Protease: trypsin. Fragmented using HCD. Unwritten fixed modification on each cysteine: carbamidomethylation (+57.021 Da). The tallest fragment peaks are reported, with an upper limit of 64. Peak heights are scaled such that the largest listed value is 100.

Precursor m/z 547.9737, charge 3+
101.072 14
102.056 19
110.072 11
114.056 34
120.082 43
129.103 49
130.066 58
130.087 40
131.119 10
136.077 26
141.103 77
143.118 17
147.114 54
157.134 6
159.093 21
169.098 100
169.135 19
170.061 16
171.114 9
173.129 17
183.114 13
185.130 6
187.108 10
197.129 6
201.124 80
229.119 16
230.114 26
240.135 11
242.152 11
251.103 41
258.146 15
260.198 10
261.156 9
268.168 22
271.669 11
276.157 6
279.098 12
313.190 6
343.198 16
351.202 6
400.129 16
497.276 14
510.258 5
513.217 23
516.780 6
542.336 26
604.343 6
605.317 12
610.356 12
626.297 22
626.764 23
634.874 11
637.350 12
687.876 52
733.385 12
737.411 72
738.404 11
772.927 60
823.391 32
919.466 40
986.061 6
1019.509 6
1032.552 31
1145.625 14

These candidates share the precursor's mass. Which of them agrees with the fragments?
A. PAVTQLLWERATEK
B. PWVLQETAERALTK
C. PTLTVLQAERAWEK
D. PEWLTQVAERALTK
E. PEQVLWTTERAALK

Chosen: A (PAVTQLLWERATEK). How many b and y ions match? 16 for A, 2 for B, 3 for C, 2 for D and 3 for E.

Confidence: confident, 99%
Marked peaks:
| m/z | ion |
|---|---|
| 101.072 | imm Q |
| 102.056 | imm E |
| 129.103 | y1-H2O+ |
| 130.087 | y1-NH3+ |
| 141.103 | a2+ |
| 143.118 | internal AV-CO |
| 147.114 | y1+ |
| 159.093 | imm W |
| 169.098 | b2+ |
| 171.114 | internal AV |
| 173.129 | internal VT-CO |
| 183.114 | internal VT-H2O |
| 201.124 | internal VT |
| 230.114 | internal TQ |
| 242.152 | internal QL |
| 258.146 | y2-H2O+ |
| 268.168 | b3+ |
| 276.157 | y2+ |
| 343.198 | internal TQL |
| 351.202 | b4-H2O+ |
| 497.276 | b5+ |
| 516.780 | y8++ |
| 604.343 | y5+ |
| 610.356 | b6+ |
| 637.350 | y10++ |
| 687.876 | y11++ |
| 733.385 | y6+ |
| 737.411 | y12++ |
| 772.927 | y13++ |
| 919.466 | y7+ |
| 1032.552 | y8+ |
| 1145.625 | y9+ |